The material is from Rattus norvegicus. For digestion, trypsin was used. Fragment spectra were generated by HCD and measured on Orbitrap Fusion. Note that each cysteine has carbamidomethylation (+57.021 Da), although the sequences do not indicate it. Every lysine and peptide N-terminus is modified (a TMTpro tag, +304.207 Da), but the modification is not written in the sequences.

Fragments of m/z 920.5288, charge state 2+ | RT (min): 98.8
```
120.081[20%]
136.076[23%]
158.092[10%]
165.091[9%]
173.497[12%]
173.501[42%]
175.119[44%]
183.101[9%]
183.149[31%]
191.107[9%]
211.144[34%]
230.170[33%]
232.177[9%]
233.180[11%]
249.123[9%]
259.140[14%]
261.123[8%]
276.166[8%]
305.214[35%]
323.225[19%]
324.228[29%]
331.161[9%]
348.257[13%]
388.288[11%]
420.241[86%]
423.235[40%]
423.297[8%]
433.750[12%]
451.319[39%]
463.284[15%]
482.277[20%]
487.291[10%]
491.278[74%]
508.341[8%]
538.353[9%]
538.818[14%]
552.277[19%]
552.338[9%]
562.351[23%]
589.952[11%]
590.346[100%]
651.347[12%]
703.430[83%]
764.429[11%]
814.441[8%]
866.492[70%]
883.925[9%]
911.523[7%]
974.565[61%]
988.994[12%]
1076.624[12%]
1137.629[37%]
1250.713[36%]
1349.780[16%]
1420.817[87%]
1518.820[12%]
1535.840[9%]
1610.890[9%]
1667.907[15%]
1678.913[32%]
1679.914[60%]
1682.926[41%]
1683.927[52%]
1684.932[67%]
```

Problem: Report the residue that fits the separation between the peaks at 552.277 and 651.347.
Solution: Delta = 99.070; match: valine (V) (residue mass 99.068).

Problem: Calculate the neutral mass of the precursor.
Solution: Result 1839.043 Da; calc: (m/z − 1.00728) × 2.

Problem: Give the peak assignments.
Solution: 175.12 -> y1 +R, 276.17 -> y2 +T, 423.24 -> y3 +F, 552.28 -> y4 +E, 651.35 -> y5 +V, 764.43 -> y6 +L, 974.57 -> y8 +PI, 1137.63 -> y9 +Y, 1250.71 -> y10 +I, 1349.78 -> y11 +V, 1420.82 -> y12 +A, 420.24 -> b1 +D, 491.28 -> b2 +A, 590.35 -> b3 +V, 703.43 -> b4 +I, 866.49 -> b5 +Y, 1076.62 -> b7 +PI, 158.09 -> y1-NH3, 259.14 -> y2-NH3, 463.28 -> a2, 562.35 -> a3, 911.52 -> p-H2O++, 183.15 -> internal-PI-CO, 211.14 -> internal-PI, 249.12 -> internal-FT, 261.12 -> internal-YP, 324.23 -> internal-PIL, 423.30 -> internal-PILV, 487.29 -> internal-IYPI, 552.34 -> internal-PILVE, 120.08 -> imm(F), 136.08 -> imm(Y), 305.21 -> whole tag

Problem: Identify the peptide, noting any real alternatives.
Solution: DAVIYPILVEFTR
Certainty: 99%

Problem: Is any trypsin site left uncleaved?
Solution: None were missed.